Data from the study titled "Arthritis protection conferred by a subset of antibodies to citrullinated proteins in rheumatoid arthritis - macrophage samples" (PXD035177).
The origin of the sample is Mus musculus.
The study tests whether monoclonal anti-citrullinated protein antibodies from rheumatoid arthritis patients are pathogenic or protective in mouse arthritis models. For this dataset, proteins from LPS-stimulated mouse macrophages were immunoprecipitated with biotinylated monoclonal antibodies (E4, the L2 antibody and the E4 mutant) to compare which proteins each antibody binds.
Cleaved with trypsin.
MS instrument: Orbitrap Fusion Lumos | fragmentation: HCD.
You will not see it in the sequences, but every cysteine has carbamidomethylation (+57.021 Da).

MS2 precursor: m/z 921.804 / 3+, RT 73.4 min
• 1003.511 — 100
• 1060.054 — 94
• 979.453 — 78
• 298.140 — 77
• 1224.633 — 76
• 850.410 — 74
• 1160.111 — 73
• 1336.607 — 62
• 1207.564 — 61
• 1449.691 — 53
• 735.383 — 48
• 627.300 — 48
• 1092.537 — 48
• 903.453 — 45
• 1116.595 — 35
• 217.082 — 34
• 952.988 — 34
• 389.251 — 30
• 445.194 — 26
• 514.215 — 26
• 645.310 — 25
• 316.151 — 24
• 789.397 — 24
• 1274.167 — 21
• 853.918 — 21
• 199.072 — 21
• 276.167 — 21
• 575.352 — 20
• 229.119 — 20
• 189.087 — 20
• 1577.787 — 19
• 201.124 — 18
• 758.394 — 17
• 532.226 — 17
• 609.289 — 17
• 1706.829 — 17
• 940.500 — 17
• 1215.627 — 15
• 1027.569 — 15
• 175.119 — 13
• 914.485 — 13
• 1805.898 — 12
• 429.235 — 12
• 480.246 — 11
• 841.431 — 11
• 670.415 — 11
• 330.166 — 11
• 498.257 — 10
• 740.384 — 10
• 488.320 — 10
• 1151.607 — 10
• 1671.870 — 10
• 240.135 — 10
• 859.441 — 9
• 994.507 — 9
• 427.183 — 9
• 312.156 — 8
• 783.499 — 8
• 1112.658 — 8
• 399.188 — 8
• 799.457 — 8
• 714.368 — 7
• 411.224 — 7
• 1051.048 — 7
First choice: DTVESLITVVEKLEDLEDCSVLTR
Estimated confidence: 0.99
PTMs: only the fixed ones
Formula: C117H199N29O45S
Monoisotopic mass: 2762.3896 Da
Explained intensity: 92%
Backbone bonds with an ion: 22 of 23
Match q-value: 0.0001
From protein: Cis-aconitate decarboxylase (Acod1, P54987)
Order not fixed by the main ion series: D1-T2
Ion assignments: 175.119 y1; 276.167 y2; 389.251 y3; 488.320 y4; 575.352 y5; 735.383 y6; 850.410 y7; 979.453 y8; 1092.537 y9; 1207.564 y10; 1336.607 y11; 1449.691 y12; 1577.787 y13; 789.397 y13++; 1706.829 y14; 853.918 y14++; 1805.898 y15; 903.453 y15++; 952.988 y16++; 1003.511 y17++; 1060.054 y18++; 1116.595 y19++; 1160.111 y20++; 1224.633 y21++; 1274.167 y22++; 217.082 b2; 316.151 b3; 445.194 b4; 532.226 b5; 645.310 b6; 758.394 b7; 859.441 b8; 1671.870 b15; 994.507 y17-H2O++; 1051.048 y18-H2O++; 1151.607 y20-NH3++; 1215.627 y21-H2O++; 199.072 b2-H2O; 298.140 b3-H2O; 427.183 b4-H2O; 514.215 b5-H2O; 627.300 b6-H2O; 740.384 b7-H2O; 841.431 b8-H2O; 940.500 b9-H2O; 189.087 a2; 201.124 int(TV); 229.119 int(VE); 312.156 int(TVE-H2O); 330.166 int(TVE); 429.235 int(VESL)